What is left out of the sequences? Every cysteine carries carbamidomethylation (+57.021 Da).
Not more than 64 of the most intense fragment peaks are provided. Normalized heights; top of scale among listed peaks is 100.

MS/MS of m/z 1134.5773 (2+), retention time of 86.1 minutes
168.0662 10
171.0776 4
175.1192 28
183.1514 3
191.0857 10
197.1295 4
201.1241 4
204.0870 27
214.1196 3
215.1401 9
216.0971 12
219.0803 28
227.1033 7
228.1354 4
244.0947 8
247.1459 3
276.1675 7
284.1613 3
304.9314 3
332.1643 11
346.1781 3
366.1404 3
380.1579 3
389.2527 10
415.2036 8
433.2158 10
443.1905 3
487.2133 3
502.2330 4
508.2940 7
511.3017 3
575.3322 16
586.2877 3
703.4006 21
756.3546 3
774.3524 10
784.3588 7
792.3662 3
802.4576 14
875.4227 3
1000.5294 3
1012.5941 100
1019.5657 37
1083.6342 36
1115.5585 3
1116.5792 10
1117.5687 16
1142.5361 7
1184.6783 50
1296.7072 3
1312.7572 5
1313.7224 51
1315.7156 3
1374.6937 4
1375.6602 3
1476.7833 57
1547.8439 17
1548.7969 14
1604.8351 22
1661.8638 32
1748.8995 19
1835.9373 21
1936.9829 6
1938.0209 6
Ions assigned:
  175.12 y1
  276.17 y2
  389.25 y3
  575.33 y4
  802.46 y6
  1012.59 y8
  1083.63 y9
  1184.68 y10
  1313.72 y11
  1476.78 y12
  1547.84 y13
  1604.84 y14
  1661.86 y15
  1748.90 y16
  1835.94 y17
  1936.98 y18
  219.08 b2
  332.16 b3
  433.22 b4
  792.37 b9
  1296.71 y11-NH3
  415.20 b4-H2O
  502.23 b5-H2O
  774.35 b9-H2O
  191.09 a2
  197.13 internal LT-H2O
  215.14 internal LT
  228.14 internal VQ
  346.18 internal MLT
Peptide: SMLTSSGGAYETAPIVQWLTR
Confidence: 0.99
Molecular formula: C100H158N26O32S
Error: +6.4 ppm
Share of listed intensity explained: 70%
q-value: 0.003
Neutral mass: 2267.140 Da

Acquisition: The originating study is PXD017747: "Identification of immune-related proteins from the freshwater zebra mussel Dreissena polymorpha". The sample material stems from Dreissena polymorpha. The protease here was trypsin. The spectra were recorded on Q Exactive HF.